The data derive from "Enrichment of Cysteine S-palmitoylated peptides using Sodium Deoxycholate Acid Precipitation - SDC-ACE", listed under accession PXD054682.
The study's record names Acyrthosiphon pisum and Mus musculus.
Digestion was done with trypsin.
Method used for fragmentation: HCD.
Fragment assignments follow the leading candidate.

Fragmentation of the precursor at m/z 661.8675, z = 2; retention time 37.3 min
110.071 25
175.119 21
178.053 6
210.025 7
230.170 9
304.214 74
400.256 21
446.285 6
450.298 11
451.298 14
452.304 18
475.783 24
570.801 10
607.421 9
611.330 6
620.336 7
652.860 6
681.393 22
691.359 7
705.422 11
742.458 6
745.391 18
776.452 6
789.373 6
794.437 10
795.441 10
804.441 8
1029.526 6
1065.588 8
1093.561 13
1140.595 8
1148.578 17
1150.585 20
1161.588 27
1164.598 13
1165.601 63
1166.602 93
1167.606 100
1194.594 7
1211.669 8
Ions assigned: y1 +R 175.119, y2 +K[TMTpro] 607.421, y5++ +EVD 475.783, y6 +D 1065.588, y3-NH3 705.422, prec-H2O++ 652.860
Best candidate: GSIDEVDK[TMTpro]R (0.80)
Measured neutral mass: 1321.720 Da